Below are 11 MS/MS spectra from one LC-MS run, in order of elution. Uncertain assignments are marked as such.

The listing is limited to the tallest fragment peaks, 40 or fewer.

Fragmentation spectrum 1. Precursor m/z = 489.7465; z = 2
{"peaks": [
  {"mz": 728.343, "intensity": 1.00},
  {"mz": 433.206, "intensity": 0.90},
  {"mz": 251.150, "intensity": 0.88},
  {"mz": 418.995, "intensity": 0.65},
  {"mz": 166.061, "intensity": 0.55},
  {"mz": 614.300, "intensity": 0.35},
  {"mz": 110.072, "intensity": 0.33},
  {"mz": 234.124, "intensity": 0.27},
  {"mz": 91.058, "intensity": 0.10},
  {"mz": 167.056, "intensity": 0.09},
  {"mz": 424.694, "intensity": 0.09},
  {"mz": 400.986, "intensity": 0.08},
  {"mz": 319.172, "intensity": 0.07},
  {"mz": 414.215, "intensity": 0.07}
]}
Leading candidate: IHNASHGSR (95%)
Modifications: none | Formula: C39H63N17O13 | Cleavages seen: 4 of 8 | Taxon: Nasonia vitripennis | Observed mass: 977.478 Da
Interpreted peaks:
- 110.07: imm H
- 251.15: b2
- 319.17: y3
- 424.69: y8-NH3(2+)
- 433.21: y8(2+)
- 614.30: y6
- 728.34: y7

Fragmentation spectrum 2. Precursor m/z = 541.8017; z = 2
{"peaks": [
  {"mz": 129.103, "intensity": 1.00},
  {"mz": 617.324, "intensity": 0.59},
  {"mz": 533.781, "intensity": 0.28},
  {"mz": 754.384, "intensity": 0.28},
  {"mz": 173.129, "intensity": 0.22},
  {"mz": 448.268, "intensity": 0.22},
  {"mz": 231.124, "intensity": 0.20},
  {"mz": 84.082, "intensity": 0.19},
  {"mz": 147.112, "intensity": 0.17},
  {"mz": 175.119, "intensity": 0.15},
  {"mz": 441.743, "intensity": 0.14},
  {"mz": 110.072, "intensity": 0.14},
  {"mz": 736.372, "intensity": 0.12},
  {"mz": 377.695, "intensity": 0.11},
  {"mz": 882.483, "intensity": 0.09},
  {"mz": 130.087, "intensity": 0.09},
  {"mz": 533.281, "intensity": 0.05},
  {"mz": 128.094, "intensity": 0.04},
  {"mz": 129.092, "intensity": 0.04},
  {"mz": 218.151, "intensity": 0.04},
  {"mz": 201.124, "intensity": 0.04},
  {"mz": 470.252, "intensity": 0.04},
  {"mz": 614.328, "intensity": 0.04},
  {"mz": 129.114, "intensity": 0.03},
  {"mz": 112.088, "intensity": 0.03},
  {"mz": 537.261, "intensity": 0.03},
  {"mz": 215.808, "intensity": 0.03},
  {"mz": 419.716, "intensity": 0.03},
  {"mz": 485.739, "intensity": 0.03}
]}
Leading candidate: SLKHPQSSAK (90%)
Modifications: none | Formula: C46H79N15O15 | Cleavages seen: 5 of 9 | Taxon: Nasonia vitripennis | Observed mass: 1081.589 Da
Interpreted peaks:
- 84.08: imm K-NH3
- 110.07: imm H
- 129.10: y1-H2O
- 130.09: y1-NH3
- 147.11: y1
- 173.13: a2
- 201.12: b2
- 218.15: y2
- 377.70: y7(2+)
- 441.74: y8(2+)
- 448.27: b4-H2O
- 533.28: prec-NH3(2+)
- 617.32: y6
- 736.37: y7-H2O
- 754.38: y7
- 882.48: y8

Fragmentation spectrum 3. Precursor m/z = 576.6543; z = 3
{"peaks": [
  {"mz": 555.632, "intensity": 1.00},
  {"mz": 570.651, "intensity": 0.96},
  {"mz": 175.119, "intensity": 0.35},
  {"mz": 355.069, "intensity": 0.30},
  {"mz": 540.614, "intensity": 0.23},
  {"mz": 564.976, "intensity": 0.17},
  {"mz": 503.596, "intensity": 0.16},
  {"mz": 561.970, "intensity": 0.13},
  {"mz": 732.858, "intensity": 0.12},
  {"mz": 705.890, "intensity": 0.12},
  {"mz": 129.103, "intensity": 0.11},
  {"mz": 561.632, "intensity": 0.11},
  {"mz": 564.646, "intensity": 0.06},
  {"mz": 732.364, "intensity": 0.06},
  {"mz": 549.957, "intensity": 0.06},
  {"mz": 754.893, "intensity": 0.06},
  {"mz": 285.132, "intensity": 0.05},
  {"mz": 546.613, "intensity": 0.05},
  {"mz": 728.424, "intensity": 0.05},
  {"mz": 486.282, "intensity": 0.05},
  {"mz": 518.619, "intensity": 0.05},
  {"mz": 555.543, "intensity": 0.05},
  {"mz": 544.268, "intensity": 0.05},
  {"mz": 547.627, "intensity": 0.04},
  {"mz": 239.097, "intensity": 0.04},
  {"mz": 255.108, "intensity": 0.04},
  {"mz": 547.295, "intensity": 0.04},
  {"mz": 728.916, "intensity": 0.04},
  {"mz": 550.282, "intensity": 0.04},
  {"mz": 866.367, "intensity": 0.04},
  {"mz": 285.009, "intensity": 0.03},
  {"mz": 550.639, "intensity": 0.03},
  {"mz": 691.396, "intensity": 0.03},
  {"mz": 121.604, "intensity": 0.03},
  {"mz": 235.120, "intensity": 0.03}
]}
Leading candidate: no peptide assigned
Observed mass: 1726.941 Da

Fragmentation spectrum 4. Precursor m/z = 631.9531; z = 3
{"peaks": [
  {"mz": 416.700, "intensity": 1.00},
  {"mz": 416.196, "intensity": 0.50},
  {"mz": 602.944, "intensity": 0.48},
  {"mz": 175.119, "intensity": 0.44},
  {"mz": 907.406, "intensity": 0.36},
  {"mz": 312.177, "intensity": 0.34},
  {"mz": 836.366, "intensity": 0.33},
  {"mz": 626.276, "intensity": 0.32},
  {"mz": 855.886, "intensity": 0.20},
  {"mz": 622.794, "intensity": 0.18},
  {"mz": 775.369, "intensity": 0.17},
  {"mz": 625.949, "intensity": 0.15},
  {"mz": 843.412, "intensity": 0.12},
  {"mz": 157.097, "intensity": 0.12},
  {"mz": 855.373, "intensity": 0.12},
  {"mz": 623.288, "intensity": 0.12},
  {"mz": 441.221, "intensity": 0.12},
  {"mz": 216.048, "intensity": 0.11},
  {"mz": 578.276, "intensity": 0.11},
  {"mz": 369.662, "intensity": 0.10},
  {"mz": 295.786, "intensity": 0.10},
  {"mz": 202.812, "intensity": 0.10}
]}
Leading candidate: SPC[Carbamidomethyl]KRPTAEEC[Carbamidomethyl]HEHR (99%)
Modifications: carbamidomethylation on C3 and carbamidomethylation on C11 | Formula: C75H120N28O26S2 | Cleavages seen: 8 of 14 | Observed mass: 1892.837 Da
Interpreted peaks:
- 157.10: a2
- 175.12: y1
- 312.18: y2
- 369.66: y5(2+)
- 441.22: y3
- 578.28: y4
- 602.94: y14(3+)
- 625.95: prec-H2O(3+)
- 626.28: prec-NH3(3+)
- 775.37: y12(2+)
- 855.37: y13(2+)

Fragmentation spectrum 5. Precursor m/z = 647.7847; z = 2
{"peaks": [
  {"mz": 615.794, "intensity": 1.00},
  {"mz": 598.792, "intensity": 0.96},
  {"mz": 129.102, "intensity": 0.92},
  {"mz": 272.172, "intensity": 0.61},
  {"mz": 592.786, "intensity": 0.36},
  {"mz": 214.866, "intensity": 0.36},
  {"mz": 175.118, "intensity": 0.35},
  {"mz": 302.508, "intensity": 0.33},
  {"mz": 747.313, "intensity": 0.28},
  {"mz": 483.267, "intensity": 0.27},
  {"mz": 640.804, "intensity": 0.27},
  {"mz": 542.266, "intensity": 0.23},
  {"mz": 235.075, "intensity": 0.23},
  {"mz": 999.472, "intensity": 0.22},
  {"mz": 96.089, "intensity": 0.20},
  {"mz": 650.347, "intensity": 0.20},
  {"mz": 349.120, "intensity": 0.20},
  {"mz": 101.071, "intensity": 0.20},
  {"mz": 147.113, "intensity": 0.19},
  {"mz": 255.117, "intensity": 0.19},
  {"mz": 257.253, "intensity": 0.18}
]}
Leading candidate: none found
Observed mass: 1293.555 Da

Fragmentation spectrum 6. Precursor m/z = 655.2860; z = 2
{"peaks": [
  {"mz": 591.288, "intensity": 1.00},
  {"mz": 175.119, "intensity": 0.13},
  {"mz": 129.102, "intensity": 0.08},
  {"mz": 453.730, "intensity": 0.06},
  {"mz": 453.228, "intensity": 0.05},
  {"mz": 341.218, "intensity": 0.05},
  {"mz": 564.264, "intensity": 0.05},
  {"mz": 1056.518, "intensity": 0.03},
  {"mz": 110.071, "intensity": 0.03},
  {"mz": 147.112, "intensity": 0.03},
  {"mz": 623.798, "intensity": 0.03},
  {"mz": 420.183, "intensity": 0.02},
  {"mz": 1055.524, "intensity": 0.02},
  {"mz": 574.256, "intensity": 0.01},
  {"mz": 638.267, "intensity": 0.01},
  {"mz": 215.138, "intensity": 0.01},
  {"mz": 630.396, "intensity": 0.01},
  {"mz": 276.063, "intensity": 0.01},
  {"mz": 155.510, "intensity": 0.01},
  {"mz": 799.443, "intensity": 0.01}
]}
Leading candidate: no reliable match
Observed mass: 1308.557 Da

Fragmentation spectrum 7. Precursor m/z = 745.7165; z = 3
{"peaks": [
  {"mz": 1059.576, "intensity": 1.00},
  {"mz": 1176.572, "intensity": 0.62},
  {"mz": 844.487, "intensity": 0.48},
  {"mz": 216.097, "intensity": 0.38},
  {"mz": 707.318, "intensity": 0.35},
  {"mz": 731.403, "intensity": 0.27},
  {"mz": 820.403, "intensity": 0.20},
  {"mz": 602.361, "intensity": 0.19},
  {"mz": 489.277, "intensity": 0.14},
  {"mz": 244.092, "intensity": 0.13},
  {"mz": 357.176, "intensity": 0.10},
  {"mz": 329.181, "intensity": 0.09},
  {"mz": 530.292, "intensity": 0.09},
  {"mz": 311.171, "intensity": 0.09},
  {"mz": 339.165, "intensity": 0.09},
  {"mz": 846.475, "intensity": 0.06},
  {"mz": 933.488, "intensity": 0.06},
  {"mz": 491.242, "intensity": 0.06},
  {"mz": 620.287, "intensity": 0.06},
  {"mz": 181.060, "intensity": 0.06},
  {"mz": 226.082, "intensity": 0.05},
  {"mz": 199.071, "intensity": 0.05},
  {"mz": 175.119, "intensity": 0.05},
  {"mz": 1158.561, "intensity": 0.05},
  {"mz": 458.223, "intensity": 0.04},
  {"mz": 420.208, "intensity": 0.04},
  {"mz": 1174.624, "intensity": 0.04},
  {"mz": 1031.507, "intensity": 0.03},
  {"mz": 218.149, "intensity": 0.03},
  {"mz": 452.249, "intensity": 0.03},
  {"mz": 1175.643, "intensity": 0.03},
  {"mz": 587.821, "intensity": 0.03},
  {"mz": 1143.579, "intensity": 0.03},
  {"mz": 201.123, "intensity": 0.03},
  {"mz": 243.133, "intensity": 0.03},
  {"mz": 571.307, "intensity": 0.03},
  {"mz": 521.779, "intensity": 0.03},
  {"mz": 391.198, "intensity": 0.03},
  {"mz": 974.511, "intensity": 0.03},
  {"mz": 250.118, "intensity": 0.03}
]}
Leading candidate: no reliable match
Observed mass: 2234.128 Da

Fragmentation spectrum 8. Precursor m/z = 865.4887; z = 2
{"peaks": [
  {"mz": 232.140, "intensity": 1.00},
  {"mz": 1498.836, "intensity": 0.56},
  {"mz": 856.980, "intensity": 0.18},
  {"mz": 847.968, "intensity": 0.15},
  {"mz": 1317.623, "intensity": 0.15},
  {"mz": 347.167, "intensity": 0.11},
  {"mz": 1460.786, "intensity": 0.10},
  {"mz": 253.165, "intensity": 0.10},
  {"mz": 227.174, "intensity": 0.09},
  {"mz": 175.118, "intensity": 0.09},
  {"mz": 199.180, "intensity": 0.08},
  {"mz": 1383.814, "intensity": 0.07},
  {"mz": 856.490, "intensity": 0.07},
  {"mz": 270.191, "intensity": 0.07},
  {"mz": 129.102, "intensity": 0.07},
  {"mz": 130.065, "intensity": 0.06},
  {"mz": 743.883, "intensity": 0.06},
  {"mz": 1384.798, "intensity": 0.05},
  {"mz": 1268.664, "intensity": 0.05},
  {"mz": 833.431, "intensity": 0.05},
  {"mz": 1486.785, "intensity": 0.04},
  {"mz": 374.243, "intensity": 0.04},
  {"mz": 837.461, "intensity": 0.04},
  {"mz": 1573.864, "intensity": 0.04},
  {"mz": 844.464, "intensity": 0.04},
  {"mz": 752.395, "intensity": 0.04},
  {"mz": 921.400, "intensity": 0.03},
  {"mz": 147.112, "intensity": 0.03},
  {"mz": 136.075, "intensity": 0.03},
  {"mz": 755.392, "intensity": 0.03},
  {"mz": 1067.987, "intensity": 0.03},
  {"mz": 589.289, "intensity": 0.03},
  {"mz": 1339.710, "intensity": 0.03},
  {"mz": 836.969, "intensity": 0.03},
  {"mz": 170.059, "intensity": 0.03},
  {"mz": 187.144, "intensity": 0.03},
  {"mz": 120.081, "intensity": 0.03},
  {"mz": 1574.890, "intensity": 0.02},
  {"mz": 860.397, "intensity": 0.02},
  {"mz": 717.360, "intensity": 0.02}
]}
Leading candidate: not identified
Observed mass: 1728.963 Da

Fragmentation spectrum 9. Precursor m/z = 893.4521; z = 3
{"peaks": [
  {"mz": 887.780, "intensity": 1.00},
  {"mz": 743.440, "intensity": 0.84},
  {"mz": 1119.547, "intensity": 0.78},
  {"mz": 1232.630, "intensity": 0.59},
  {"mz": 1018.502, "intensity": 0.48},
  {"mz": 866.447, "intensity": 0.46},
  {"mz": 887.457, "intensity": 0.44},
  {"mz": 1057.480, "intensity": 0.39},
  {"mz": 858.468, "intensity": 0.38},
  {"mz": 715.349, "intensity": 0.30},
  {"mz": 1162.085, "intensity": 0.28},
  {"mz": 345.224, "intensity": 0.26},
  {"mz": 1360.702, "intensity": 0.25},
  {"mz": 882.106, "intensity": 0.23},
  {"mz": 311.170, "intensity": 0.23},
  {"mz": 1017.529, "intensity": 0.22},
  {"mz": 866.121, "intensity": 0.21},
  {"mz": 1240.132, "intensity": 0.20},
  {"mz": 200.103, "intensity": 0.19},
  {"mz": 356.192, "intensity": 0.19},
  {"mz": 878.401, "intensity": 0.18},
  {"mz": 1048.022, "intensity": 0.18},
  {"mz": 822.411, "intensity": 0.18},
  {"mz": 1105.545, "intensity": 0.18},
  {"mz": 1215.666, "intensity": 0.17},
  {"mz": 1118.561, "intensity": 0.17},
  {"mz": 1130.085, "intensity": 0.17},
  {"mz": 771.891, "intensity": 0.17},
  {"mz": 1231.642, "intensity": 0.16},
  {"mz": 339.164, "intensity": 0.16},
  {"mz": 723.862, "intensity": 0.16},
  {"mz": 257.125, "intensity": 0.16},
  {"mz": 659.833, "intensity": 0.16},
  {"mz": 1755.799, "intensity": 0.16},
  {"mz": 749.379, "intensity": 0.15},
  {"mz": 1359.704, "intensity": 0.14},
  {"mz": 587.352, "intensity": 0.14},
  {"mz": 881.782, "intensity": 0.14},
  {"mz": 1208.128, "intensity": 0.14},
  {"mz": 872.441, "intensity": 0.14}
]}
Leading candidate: none found
Observed mass: 2677.334 Da

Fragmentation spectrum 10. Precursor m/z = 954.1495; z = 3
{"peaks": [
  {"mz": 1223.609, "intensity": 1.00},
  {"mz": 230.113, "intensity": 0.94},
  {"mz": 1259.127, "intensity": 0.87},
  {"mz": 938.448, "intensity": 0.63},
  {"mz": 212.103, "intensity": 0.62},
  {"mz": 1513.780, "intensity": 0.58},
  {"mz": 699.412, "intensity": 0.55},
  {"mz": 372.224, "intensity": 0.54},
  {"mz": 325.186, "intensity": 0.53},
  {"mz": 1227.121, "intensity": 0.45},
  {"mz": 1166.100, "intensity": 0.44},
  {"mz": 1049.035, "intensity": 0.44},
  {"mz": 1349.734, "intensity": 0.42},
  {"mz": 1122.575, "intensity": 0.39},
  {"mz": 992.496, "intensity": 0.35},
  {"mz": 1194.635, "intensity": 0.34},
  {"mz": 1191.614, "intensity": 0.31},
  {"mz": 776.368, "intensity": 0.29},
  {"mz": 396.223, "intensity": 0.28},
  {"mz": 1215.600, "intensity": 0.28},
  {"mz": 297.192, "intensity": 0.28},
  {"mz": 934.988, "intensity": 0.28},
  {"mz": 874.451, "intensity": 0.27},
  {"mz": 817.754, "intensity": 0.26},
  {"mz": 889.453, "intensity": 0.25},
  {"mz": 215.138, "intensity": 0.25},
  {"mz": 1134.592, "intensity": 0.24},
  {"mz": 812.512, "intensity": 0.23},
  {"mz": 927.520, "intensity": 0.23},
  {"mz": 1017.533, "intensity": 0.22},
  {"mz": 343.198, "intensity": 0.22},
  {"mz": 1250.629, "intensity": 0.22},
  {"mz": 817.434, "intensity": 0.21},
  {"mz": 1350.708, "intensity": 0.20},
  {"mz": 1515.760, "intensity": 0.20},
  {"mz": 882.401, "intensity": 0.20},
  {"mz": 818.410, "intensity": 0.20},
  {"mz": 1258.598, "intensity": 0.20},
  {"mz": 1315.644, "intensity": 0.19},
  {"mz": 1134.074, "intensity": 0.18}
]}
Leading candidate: none found
Observed mass: 2859.427 Da

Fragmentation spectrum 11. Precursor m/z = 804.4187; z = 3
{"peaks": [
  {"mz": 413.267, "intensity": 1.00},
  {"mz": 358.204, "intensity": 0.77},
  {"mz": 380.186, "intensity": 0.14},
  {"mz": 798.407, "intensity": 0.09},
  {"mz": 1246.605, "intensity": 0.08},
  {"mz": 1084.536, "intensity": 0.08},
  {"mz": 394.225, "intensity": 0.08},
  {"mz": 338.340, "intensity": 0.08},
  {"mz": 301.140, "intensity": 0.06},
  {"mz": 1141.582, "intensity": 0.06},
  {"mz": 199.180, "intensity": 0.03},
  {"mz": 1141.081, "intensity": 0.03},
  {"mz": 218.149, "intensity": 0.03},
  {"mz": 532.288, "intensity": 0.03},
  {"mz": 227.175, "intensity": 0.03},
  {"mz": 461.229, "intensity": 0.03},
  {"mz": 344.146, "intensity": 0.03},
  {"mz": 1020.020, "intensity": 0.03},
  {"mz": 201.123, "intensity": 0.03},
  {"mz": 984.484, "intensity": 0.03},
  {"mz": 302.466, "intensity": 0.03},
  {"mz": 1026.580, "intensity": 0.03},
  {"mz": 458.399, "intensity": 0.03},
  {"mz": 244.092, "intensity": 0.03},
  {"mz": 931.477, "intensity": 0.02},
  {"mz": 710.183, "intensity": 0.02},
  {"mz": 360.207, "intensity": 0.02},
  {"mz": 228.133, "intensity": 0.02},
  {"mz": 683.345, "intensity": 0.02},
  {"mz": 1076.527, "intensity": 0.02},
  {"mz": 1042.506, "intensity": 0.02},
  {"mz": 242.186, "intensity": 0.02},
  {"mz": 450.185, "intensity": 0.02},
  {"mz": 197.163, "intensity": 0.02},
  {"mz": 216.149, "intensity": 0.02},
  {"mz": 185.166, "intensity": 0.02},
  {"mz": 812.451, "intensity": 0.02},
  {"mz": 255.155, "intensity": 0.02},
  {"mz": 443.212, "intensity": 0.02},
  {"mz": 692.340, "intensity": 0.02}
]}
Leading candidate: not identified
Observed mass: 2410.234 Da

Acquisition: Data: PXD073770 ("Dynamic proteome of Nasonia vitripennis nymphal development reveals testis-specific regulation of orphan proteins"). organism=Nasonia vitripennis. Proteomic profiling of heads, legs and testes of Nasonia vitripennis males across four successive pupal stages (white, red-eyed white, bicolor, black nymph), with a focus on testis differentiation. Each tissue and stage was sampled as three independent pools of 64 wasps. Digestion of the proteins employed trypsin. Instrument for these spectra: Q Exactive HF.